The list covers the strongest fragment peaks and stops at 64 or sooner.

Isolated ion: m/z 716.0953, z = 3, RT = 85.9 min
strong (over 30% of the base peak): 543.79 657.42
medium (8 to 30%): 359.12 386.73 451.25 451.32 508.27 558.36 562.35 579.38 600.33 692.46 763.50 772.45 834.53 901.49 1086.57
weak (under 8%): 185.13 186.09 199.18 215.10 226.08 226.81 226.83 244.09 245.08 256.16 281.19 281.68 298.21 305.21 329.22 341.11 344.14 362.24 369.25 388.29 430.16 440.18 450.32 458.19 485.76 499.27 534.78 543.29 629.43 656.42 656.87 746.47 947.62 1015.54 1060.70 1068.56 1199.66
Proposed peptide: [+304.2071]-GPVVDENALIAALQK[+304.2071] 99%
Modified residues: a TMTpro tag on the N-terminus and a TMTpro tag on K15; Theoretical neutral mass: 2145.2654 Da; Bond coverage: 13 of 14; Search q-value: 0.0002; Residues the ladder does not order: P2-V3
Fragment matches: 185.13: internal-AL | 186.09: internal-NA | 215.10: internal-VD | 226.08: internal-EN-H2O | 244.09: internal-EN | 245.08: internal-DE | 256.16: internal-IAA | 281.68: y2-NH3++ | 298.21: internal-ALI | 305.21: whole tag | 341.11: internal-DEN-H2O | 344.14: internal-VDE | 359.12: internal-DEN | 362.24: b1 | 369.25: internal-ALIA | 430.16: internal-DENA | 451.32: y1 | 458.19: internal-VDEN | 558.36: b3 | 562.35: y2-NH3 | 579.38: y2 | 629.43: a4 | 657.42: b4 | 692.46: y3 | 746.47: y4-NH3 | 763.50: y4 | 772.45: b5 | 834.53: y5 | 901.49: b6 | 947.62: y6 | 1015.54: b7 | 1060.70: y7 | 1068.56: b8-H2O | 1086.57: b8 | 1199.66: b9

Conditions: Protein digestion was performed with trypsin. Data acquired on Orbitrap Fusion Lumos.